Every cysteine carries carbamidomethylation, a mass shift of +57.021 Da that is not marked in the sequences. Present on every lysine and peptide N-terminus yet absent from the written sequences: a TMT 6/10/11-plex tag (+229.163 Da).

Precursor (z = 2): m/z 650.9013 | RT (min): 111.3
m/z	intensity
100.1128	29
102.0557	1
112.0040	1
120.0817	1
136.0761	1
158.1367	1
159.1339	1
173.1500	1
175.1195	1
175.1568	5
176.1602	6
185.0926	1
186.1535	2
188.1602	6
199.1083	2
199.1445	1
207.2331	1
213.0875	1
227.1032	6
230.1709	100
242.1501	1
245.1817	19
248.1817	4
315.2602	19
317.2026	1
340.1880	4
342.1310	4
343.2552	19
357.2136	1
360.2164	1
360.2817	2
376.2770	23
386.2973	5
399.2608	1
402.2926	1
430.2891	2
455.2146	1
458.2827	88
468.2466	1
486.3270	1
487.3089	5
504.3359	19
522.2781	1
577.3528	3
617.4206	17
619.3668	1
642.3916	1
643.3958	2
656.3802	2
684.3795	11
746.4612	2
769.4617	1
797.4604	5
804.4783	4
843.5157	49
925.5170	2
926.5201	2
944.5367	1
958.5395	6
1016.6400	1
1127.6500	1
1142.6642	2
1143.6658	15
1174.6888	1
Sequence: LDPEIQK
Match probability: 0.50
Runners-up: IDPEIQK (prob. 0.50)
Identified fragments under the best match:
- 376.2770: y1
- 504.3359: y2
- 617.4206: y3
- 746.4612: y4
- 843.5157: y5
- 958.5395: y6
- 343.2552: b1
- 458.2827: b2
- 684.3795: b4
- 797.4604: b5
- 925.5170: b6
- 486.3270: y2-18
- 487.3089: y2-17
- 315.2602: a1
- 430.2891: a2
- 656.3802: a4
- 642.3916: precursor-17^2+
- 185.0926: DP-28 internal
- 199.1083: PE-28 internal
- 213.0875: DP internal
- 227.1032: PE internal
- 242.1501: IQ internal
- 340.1880: PEI internal
- 342.1310: DPE internal
- 455.2146: DPEI internal
- 468.2466: PEIQ internal
- 102.0557: immonium E
- 230.1709: intact tag
- 926.5201: b6 iso1

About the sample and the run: Sampled organism(s): Mus musculus. The study asks how the depalmitoylation enzyme APT1 (Lypla1) shapes insulin secretion and β-cell failure in diabetes. Palmitoylated proteins were enriched by acyl-resin assisted capture from pancreatic islets of APT1 global knockout mice and profiled by TMT-labelled proteomics to find APT1 substrates, leading to Scamp1. Sample details: material: pancreatic islets; extract: acyl-RAC palmitoylated protein enrichment. Cleaved with trypsin. The mass spectrometer used for acquisition was Q Exactive HF.